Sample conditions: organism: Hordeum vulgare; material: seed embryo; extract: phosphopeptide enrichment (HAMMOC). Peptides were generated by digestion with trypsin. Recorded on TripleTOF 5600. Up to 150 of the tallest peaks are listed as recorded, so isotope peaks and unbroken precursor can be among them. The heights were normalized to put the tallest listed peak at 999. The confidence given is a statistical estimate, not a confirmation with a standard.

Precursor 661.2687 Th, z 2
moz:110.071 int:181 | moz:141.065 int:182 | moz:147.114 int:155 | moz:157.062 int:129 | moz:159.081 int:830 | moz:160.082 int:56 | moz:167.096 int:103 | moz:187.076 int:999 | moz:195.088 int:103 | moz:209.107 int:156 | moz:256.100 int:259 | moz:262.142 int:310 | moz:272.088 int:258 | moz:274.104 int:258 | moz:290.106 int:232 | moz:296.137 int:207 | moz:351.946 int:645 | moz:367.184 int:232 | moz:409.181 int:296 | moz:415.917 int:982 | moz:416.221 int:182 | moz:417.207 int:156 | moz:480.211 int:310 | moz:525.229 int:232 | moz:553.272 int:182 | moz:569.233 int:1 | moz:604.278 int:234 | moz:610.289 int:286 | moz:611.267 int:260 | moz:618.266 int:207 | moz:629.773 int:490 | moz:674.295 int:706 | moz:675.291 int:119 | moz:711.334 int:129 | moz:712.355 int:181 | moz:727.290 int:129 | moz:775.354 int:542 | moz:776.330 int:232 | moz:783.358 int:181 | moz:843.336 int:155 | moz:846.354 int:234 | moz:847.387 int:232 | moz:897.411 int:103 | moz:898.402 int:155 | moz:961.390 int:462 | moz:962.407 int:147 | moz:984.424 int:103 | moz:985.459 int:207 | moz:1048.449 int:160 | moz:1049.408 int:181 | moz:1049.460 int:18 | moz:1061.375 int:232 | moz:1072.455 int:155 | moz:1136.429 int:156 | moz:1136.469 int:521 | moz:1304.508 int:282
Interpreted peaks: y1 +K 147.11, y2 +D 262.14, y3 +M(+15.99) 409.18, y4 +A 480.21, y6 +GH 674.30, y7 +T 775.35, y9 +DA 961.39, y10 +S 1048.45, b2 +DA 187.08, b3 +S 274.10, y9-CH4SO 897.41, int. TGH 296.14, imm. H 110.07, y10 M+1 1049.46
Possible identities: {"DASSDATGHAM(+15.99)DK": "99%"}
PTMs: oxidation on M11; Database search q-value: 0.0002; Neutral mass: 1320.523 Da; Stretches of unproven order: D1-A2, D5-A6, G8-H9